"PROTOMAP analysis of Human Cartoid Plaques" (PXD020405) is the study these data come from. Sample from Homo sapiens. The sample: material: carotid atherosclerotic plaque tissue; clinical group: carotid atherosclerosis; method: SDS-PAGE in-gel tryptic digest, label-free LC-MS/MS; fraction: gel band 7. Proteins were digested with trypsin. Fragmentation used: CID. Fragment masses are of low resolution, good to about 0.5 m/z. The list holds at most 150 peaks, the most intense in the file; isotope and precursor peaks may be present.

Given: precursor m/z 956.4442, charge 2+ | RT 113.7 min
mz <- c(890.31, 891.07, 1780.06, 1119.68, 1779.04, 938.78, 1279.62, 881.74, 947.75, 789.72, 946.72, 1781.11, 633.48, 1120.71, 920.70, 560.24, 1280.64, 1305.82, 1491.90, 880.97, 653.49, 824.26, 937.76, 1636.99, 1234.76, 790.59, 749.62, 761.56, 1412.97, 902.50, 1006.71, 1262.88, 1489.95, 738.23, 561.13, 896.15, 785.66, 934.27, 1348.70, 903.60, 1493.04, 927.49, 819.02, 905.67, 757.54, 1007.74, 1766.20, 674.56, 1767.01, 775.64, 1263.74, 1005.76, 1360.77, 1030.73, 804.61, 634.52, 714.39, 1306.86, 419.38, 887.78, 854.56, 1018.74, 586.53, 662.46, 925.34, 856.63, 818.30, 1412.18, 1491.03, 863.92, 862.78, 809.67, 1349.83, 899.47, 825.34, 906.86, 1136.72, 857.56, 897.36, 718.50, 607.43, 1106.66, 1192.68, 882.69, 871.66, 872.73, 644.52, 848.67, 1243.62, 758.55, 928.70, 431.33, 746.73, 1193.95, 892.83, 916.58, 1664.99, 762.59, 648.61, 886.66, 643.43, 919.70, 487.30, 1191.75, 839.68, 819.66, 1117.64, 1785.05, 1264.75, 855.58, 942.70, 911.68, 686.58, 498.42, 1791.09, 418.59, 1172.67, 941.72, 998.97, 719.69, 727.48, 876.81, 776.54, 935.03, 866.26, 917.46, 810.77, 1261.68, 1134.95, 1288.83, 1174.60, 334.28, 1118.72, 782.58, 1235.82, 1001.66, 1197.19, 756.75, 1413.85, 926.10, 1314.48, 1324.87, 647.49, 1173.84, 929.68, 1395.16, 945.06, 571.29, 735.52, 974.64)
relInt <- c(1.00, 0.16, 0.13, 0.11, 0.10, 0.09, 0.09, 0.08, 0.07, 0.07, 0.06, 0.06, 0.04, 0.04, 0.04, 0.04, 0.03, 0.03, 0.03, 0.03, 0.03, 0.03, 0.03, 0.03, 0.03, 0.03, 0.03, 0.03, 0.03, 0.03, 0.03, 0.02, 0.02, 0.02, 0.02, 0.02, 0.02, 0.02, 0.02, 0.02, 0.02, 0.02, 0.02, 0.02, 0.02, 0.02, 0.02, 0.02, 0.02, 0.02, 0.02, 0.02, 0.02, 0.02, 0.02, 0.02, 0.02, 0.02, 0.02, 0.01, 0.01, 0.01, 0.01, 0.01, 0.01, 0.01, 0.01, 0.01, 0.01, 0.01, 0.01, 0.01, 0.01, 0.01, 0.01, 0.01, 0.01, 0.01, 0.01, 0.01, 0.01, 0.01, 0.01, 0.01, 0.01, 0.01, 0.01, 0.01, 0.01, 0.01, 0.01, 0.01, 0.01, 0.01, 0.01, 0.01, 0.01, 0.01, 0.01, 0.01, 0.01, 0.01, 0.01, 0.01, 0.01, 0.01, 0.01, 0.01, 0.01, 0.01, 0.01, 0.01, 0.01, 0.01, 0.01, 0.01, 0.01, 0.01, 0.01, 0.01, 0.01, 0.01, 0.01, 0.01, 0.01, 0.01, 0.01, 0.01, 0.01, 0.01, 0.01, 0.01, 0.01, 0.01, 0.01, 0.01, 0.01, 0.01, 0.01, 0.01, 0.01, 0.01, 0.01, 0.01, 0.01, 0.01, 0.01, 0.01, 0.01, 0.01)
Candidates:
- [+27.9949]-TFGSGEADC[+57.0215]GLRPLFEK, probability 0.75
- another sequence or form, probability 0.25
Observed mass: 1910.874 Da
Assignments: 633.48 (y5) | 634.52 (y5 iso1) | 653.49 (y11(2+)) | 789.72 (y6) | 790.59 (y6 iso1) | 947.75 (precursor-H2O(2+)) | 1119.68 (y9) | 1120.71 (y9 iso1) | 1234.76 (y10) | 1235.82 (y10 iso1) | 1279.62 (b12) | 1280.64 (b12 iso1) | 1305.82 (y11) | 1306.86 (y11 iso1) | 1348.70 (a13) | 1489.95 (b14) | 1491.03 (b14 iso1) | 1491.90 (y13) | 1493.04 (y13 iso1) | 1636.99 (b15)